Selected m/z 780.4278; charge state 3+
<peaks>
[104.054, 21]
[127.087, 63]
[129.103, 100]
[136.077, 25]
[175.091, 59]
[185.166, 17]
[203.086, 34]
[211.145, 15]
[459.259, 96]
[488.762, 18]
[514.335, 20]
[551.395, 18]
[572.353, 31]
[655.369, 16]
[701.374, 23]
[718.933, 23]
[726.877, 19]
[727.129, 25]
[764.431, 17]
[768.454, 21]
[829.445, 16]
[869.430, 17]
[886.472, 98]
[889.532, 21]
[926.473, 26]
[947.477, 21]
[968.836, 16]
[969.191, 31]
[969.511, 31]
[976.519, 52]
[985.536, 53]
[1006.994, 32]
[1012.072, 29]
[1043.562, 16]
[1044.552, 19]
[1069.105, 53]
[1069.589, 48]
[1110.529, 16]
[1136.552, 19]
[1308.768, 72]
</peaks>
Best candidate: AMNGGMELVKPLLVGQELPSAGK, 0.99
PTMs: none | Chemical formula: C102H175N27O31S2 | Calculated monoisotopic mass: 2338.2389 Da | Precursor mass error: +9.7 ppm | Neutral mass: 2338.262 Da
Fragment ions: {"459.26": "y5", "572.35": "y6 +L", "829.45": "y8 +QE", "886.47": "y9 +G", "985.54": "y10 +V", "1308.77": "y13 +PLL", "718.93": "y14++ +K", "768.45": "y15++ +V", "889.53": "y17++ +EL", "1012.07": "y20++ +GGM", "1069.11": "y21++ +N", "203.09": "b2 +AM", "129.10": "y1-H2O", "869.43": "y9-NH3", "175.09": "a2", "211.15": "int. PL", "104.05": "immonium M"}

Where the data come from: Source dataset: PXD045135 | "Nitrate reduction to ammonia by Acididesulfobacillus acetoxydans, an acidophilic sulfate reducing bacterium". Sample origin: Acididesulfobacillus acetoxydans. Experimental condition: strain: DSM 29876; material: cells; medium: anoxic basal medium with glycerol and yeast extract; time: mid-exponential phase; treatment: sulfate as electron acceptor (20 mM sulfate). The protease used was trypsin. Data were collected with HCD fragmentation on Orbitrap Exploris 480.